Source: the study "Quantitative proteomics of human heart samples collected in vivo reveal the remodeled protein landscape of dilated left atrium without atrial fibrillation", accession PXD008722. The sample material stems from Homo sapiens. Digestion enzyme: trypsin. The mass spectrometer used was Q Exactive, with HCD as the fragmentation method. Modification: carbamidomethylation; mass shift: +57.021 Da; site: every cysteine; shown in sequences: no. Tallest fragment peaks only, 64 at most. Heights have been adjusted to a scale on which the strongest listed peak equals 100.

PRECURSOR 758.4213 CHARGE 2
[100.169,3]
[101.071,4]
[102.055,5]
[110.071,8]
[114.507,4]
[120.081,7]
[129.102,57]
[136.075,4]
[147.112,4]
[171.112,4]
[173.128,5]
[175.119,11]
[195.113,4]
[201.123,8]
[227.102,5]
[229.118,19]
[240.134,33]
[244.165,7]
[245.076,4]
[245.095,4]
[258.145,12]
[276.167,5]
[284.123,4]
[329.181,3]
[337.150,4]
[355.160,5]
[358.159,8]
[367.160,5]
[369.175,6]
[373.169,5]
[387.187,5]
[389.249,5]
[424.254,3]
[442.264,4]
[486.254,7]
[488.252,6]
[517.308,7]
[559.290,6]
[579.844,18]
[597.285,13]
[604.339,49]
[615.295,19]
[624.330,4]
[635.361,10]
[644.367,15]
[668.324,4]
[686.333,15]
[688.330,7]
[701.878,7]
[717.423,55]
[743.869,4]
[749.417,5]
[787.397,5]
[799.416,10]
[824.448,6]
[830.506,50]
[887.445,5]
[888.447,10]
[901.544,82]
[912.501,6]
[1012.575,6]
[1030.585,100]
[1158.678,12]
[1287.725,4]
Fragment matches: imm. Q = 101.071, imm. E = 102.055, y1 = 175.119, a2 = 201.123, b2 = 229.118, int EK-H2O = 240.134, int DE = 245.076, int EK = 258.145, y2 = 276.167, int KEA = 329.181, int DEK-H2O = 355.160, b3 = 358.159, int EKE-H2O = 369.175, int DEK = 373.169, int EKE = 387.187, y3 = 389.249, int KEAL = 442.264, b4 = 486.254, y4 = 517.308, y10²⁺ = 579.844, b5-H2O = 597.285, y5 = 604.339, b5 = 615.295, y11-H2O²⁺ = 635.361, y11²⁺ = 644.367, b6-H2O = 668.324, b6 = 686.333, y12²⁺ = 701.878, y6 = 717.423, parent-H2O²⁺ = 749.417, b7 = 799.416, y7 = 830.506, y8 = 901.544, b8 = 912.501, y9-H2O = 1012.575, y9 = 1030.585, y10 = 1158.678, y11 = 1287.725
Possible peptides:
- LDEKEALISQLTR [confident]
Modified residues: none
Molecular formula: C65H114N18O23
Explained intensity: 77%
Bond coverage: 12 of 12
Source protein: Myosin-7 (MYH7, P12883)
Organism: Homo sapiens
Precursor neutral mass: 1514.828 Da
Peptide ends: one end was not made by the enzyme
Residues the ladder does not order: none